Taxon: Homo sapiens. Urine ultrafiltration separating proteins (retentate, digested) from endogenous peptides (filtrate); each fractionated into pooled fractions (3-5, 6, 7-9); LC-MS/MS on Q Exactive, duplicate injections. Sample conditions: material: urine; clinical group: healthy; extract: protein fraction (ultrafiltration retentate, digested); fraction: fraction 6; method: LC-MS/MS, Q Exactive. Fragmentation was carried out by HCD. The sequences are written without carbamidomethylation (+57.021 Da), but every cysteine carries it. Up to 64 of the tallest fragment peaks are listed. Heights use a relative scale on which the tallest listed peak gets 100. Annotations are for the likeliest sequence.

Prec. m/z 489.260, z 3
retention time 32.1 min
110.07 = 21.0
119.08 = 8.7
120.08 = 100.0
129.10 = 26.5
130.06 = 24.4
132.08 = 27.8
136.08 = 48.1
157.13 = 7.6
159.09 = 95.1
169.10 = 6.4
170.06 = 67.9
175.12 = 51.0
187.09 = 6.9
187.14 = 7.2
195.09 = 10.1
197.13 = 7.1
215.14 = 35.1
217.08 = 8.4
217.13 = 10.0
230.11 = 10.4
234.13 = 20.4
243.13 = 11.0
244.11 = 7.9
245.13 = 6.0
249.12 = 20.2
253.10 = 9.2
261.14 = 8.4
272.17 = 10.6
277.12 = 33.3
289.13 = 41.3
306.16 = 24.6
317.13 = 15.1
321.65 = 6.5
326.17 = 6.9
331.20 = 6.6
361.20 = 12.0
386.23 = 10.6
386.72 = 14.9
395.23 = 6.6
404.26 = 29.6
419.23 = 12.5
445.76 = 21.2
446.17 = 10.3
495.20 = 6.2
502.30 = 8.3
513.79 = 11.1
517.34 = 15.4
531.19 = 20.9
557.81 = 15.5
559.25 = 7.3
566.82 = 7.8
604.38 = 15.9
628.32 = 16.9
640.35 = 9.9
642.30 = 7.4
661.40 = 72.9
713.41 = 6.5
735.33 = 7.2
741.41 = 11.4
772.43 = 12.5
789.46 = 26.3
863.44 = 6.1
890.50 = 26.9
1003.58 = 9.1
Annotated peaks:
- imm F, 120.08
- imm W, 159.09
- y1, 175.12
- int. LT-CO, 187.14
- int. LT-H2O, 197.13
- int. LT, 215.14
- int. TQ, 230.11
- int. EL, 243.13
- int. FE-CO, 249.12
- int. FE, 277.12
- a2, 306.16
- y6++, 331.20
- y7-H2O++, 386.23
- y7-NH3++, 386.72
- y7++, 395.23
- y3, 404.26
- y8++, 445.76
- y9++, 502.30
- y4, 517.34
- y10-H2O++, 557.81
- y10++, 566.82
- y5, 604.38
- y11++, 640.35
- y6, 661.40
- y7-NH3, 772.43
- y7, 789.46
- y8, 890.50
- y9, 1003.58
Sequence: WFELTQGSITKR, good
Matched intensity: 57% | From protein: Multimerin-2 (MMRN2, Q9H8L6) | Protein positions: 923-934 | Species: Homo sapiens | Measured neutral mass: 1464.758 Da | Order not fixed by the main ion series: T10-K11